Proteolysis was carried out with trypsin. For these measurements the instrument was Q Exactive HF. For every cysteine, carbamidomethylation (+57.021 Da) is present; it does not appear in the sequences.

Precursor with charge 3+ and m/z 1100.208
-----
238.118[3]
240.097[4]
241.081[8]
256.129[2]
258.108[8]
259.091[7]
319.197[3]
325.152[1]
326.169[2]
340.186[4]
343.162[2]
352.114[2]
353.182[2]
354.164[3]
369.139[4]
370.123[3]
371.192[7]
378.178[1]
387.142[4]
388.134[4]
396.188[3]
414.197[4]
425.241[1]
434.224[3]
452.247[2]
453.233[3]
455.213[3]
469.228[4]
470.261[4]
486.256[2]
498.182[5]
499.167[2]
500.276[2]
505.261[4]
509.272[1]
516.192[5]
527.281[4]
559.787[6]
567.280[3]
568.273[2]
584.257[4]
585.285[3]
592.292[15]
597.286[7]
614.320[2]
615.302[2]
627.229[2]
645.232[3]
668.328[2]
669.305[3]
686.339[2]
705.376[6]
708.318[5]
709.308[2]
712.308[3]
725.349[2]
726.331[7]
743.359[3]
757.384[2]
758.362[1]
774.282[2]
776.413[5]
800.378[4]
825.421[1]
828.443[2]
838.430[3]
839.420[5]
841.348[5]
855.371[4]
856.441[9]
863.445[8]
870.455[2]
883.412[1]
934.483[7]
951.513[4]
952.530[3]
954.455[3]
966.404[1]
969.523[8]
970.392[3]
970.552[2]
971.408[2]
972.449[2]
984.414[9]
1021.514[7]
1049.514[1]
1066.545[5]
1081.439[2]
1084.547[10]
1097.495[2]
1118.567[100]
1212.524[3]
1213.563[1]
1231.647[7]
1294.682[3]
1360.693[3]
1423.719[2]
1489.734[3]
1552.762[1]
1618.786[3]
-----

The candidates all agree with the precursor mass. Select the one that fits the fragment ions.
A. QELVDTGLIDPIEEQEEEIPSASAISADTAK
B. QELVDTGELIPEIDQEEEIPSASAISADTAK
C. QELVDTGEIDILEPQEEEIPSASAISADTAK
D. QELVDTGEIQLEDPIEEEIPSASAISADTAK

A. Ion types: b and y; matched: 27 for A, 22 for B, 22 for C and 21 for D.

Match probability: 99%
Explained peaks: 238.118 -> int. PSA-H2O, 240.097 -> b2-H2O, 241.081 -> b2-NH3, 256.129 -> int. PSA, 258.108 -> b2, 259.091 -> int. EE, 319.197 -> y3, 326.169 -> int. IDP, 340.186 -> int. PIE, 343.162 -> int. PSAS, 353.182 -> b3-H2O, 354.164 -> b3-NH3, 370.123 -> int. EEE-H2O, 371.192 -> b3, 388.134 -> int. EEE, 414.197 -> int. PSASA, 434.224 -> y4, 452.247 -> b4-H2O, 453.233 -> b4-NH3, 455.213 -> int. DPIE, 469.228 -> int. PIEE, 470.261 -> b4, 505.261 -> y5, 516.192 -> int. EEQE, 527.281 -> int. PSASAI, 559.787 -> y12++, 567.280 -> b5-H2O, 585.285 -> b5, 592.292 -> y6, 597.286 -> int. PIEEQ, 668.328 -> b6-H2O, 669.305 -> b6-NH3, 686.339 -> b6, 705.376 -> y7, 725.349 -> b7-H2O, 726.331 -> b7-NH3, 743.359 -> b7, 776.413 -> y8, 828.443 -> a8, 838.430 -> b8-H2O, 839.420 -> b8-NH3, 856.441 -> b8, 863.445 -> y9, 934.483 -> y10, 951.513 -> b9-H2O, 969.523 -> b9, 1021.514 -> y11, 1066.545 -> b10-H2O, 1084.547 -> b10, 1118.567 -> y12, 1231.647 -> y13, 1294.682 -> b12, 1360.693 -> y14, 1423.719 -> b13, 1489.734 -> y15, 1552.762 -> b14, 1618.786 -> y16